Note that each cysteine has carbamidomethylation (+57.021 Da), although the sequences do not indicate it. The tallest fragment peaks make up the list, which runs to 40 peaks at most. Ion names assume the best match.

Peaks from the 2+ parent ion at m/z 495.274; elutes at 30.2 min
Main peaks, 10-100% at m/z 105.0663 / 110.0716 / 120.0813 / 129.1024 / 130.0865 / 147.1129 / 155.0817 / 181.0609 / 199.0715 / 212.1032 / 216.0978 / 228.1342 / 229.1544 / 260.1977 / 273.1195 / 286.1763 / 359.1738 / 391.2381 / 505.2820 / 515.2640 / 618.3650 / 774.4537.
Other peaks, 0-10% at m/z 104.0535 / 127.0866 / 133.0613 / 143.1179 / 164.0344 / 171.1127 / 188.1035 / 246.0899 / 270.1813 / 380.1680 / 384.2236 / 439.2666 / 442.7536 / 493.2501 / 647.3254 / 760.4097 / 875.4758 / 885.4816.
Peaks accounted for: y1 (147.1129), y2 (260.1977), y3 (391.2381), y4 (505.2820), y5 (618.3650), y7 (774.4537), b2 (216.0978), b3 (273.1195), y1-H2O (129.1024), y1-NH3 (130.0865), y8-NH3 (885.4816), b2-NH3 (199.0715), a2 (188.1035), internal IN (228.1342), internal NM (246.0899), internal GVI (270.1813), internal INM (359.1738), internal GVIN (384.2236), immonium M (104.0535)
ID: SQGVINMIK
Probability: 99%
Modifications: none | Formula: C42H76N12O13S | Monoisotopic mass: 988.5376 Da | Share of listed intensity explained: 52% | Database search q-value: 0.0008 | Precursor neutral mass: 988.533 Da | Order not shown by the fragments: S1-Q2

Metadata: The protease used was trypsin. The mass spectrometer used was Q Exactive HF, with HCD as the fragmentation method.